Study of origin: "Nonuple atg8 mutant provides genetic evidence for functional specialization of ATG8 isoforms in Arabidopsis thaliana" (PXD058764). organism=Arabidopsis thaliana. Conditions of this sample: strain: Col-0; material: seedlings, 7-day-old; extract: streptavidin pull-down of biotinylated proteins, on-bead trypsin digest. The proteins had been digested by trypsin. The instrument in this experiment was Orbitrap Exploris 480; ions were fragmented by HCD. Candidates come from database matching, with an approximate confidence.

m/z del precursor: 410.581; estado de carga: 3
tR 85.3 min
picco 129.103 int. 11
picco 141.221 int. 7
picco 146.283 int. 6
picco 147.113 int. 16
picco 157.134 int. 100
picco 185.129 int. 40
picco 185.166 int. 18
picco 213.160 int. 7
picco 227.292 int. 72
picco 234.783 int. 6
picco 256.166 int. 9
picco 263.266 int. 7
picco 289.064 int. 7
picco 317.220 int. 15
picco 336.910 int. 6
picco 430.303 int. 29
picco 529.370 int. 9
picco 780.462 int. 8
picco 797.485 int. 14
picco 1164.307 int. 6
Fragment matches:
- 147.113: y1
- 317.220: y3
- 430.303: y4
- 529.370: y5
- 185.129: b2
- 256.166: b3
- 129.103: y1-H2O
- 797.485: y8-CH4SO
- 157.134: a2
- 185.166: internal VL-CO
- 213.160: internal VL
Best match: ALAIANM[+15.9949]VLGLK
Estimated confidence: very strong
Mods: oxidation on M7
Matched intensity: 68%
Backbone bonds with an ion: 6 of 11
Order not fixed by the main ion series: A1-L2, I4-M7, G10-L11